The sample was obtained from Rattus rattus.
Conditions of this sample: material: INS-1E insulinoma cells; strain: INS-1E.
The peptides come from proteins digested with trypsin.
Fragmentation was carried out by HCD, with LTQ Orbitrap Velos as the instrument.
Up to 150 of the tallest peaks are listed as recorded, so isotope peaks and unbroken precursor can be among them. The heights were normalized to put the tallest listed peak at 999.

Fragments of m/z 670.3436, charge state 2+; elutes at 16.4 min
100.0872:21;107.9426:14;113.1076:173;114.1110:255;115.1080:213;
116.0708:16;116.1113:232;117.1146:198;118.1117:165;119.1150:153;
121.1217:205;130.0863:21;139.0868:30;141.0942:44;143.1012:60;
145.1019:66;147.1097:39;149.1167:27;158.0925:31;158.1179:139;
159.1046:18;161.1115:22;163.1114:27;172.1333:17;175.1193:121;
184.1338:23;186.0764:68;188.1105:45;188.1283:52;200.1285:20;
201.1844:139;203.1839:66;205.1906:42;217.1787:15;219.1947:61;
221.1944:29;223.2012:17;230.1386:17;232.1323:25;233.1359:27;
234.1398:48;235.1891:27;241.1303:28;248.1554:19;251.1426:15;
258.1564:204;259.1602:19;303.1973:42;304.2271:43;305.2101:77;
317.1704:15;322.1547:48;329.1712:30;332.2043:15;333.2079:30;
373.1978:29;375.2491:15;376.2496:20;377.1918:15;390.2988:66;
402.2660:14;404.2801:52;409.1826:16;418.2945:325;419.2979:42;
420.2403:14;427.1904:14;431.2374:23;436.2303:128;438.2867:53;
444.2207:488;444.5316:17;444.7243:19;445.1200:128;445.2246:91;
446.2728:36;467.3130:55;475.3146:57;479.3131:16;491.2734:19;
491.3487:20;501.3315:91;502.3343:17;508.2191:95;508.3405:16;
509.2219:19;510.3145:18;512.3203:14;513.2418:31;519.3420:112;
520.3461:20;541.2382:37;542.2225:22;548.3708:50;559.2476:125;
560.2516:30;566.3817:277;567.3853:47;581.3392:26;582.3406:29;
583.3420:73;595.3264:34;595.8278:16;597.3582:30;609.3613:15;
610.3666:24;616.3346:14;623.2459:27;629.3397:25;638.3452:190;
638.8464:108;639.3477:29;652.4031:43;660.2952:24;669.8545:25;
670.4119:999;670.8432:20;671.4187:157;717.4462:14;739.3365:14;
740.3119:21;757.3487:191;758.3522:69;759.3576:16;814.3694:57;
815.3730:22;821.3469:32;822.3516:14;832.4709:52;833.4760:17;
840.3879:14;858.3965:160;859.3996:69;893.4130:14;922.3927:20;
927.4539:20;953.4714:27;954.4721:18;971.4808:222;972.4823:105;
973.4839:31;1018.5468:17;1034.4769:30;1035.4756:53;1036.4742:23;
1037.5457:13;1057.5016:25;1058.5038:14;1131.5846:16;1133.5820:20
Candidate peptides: {"(+304.21)-LTPTN(+0.98)GEM(+15.99)R": 0.99}
Molecular formula: C48[13C]7H94N15[15N]O20S
Theoretical neutral mass: 1338.6756 Da
Precursor mass error: -2.2 ppm
Explained intensity: 47%
Cleavages seen: 6 of 8
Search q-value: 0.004
Observed mass: 1338.673 Da
Order not fixed by the main ion series: P3-T4, G6-E7
Peaks accounted for:
ion	m/z
reporter ion	113.1076
reporter ion	114.1110
reporter ion	115.1080
reporter ion	116.1113
reporter ion	117.1146
reporter ion	118.1117
reporter ion	119.1150
reporter ion	121.1217
y1-NH3+	158.0925
y1+	175.1193
y2-CH4SO+	258.1564
y2-CH4SO+ iso1	259.1602
intact tag	305.2101
y2+	322.1547
a1+	390.2988
b1+	418.2945
b1+ iso1	419.2979
y4-CH4SO+	444.2207
a2+	491.3487
b2-H2O+	501.3315
b2-H2O+ iso1	502.3343
y4+	508.2191
y4+ iso1	509.2219
b2+	519.3420
b2+ iso1	520.3461
y5-CH4SO+	559.2476
y5-CH4SO+ iso1	560.2516
y5+	623.2459
precursor-CH4SO++	638.3452
precursor-CH4SO++ iso1	638.8464
precursor-CH4SO++ iso2	639.3477
y6-CH4SO+	660.2952
b4+	717.4462
y7-CH4SO+	757.3487
y7-CH4SO+ iso1	758.3522
y7-CH4SO+ iso2	759.3576
y7+	821.3469
y7+ iso1	822.3516
b5+	832.4709
b5+ iso1	833.4760
y8-CH4SO+	858.3965
y8-CH4SO+ iso1	859.3996
y8+	922.3927
b7+	1018.5468